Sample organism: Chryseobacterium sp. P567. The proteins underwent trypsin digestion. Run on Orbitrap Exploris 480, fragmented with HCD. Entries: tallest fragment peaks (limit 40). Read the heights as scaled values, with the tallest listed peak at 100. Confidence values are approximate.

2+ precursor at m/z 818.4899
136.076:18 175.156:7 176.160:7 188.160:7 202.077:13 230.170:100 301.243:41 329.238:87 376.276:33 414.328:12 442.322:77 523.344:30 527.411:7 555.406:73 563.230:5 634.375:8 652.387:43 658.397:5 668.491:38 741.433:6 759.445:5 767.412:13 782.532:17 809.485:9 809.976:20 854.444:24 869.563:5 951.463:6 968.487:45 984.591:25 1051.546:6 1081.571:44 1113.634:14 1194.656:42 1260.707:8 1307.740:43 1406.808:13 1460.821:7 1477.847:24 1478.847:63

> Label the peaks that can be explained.
230.170 intact tag; 301.243 a1; 329.238 b1; 376.276 y1; 414.328 a2; 442.322 b2; 523.344 y2; 527.411 a3; 555.406 b3; 634.375 y3-18; 652.387 y3; 668.491 b4; 767.412 y4; 782.532 b5; 809.485 precursor-18^2; 809.976 precursor-17^2; 854.444 y5; 869.563 b6; 951.463 y6-17; 968.487 y6; 984.591 b7; 1081.571 y7; 1113.634 b8; 1194.656 y8; 1260.707 b9; 1307.740 y9

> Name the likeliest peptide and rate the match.
(+229.16)-VILLNSDEFK(+229.16) (firm)

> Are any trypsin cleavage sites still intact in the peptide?
No.

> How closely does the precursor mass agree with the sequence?
A theoretical m/z of 818.4897 puts the error at +0.2 ppm.

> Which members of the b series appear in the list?
b1, b2, b3, b4, b5, b6, b7, b8 and b9.

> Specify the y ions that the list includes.
y1, y2, y3, y4, y5, y6, y7, y8 and y9.